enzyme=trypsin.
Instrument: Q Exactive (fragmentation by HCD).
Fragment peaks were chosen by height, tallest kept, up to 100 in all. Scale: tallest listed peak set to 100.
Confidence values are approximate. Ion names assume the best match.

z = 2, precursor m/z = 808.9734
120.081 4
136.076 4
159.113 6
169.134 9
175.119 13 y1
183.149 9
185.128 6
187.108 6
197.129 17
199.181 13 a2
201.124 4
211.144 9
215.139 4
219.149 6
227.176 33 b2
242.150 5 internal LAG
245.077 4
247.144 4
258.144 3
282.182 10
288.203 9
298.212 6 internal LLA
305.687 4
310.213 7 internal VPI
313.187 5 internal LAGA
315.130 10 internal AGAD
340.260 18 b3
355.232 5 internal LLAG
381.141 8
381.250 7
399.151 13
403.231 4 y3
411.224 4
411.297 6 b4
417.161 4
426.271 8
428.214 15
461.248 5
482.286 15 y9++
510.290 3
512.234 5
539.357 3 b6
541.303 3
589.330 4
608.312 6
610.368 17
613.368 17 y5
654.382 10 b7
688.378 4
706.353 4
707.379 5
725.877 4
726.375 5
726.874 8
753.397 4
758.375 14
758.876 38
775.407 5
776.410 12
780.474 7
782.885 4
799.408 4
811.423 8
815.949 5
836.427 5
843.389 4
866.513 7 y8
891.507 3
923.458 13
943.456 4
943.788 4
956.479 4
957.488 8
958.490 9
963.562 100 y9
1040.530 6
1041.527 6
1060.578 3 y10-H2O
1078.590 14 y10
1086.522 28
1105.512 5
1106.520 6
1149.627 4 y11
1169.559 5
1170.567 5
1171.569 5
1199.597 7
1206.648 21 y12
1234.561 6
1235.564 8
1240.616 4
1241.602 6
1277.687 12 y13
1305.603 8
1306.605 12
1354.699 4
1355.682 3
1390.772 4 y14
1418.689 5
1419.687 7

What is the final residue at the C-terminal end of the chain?
Arginine, R.

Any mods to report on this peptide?
None.

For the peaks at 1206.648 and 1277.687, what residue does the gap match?
The residue mass of alanine (A) is 71.037, which matches the gap of 71.039.

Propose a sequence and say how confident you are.
LLLAGADPGPVPIVER, very strong, 99%

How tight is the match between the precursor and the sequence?
The calculated m/z equals 808.9721; accordingly, the error equals +1.5 ppm.

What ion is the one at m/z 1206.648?
The signal at m/z 1206.648 corresponds to y12, namely the last 12 residues (GADPGPVPIVER), charge 1+.

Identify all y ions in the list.
y1, y3, y5, y8, y9, y10, y11, y12, y13 and y14.